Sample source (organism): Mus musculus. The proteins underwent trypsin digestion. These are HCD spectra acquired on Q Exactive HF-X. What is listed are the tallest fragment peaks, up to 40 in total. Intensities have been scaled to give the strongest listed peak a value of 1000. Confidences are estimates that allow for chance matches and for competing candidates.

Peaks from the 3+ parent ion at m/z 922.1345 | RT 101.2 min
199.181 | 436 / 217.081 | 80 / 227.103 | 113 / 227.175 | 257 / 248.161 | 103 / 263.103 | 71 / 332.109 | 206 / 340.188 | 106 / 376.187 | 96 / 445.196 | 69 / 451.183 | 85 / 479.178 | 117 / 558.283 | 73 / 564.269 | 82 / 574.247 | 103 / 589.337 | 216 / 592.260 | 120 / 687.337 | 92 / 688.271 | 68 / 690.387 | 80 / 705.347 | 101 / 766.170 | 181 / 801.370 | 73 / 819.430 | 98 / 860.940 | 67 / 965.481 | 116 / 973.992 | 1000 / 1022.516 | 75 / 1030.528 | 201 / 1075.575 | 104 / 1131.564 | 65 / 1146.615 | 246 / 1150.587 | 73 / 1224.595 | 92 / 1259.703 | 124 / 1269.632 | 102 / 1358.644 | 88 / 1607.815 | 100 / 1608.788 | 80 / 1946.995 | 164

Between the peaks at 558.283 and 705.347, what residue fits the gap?
The interval measures 147.064 and matches phenylalanine (F), residue mass 147.068.

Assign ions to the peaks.
248.161 y2; 589.337 y5; 690.387 y6; 819.430 y7; 1075.575 y9; 1146.615 y10; 1259.703 y11; 1607.815 y14; 860.940 y15++; 1946.995 y17; 973.992 y17++; 1030.528 y18++; 1269.632 y22++; 227.175 b2; 558.283 b5; 705.347 b6; 965.481 y17-NH3++; 687.337 b6-H2O; 199.181 a2; 217.081 internal SE; 227.103 internal PE; 263.103 internal DF; 332.109 internal SED; 340.188 internal LPE; 376.187 internal DFL; 445.196 internal LSED; 479.178 internal SEDF

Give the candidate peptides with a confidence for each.
LLSEDFLPEICNMIAQKETPMLTK
Certainty: 99%

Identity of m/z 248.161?
The peak at m/z 248.161 belongs to y2, i.e. the last 2 residues (TK), charge 1+.

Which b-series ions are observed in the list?
b2, b5 and b6.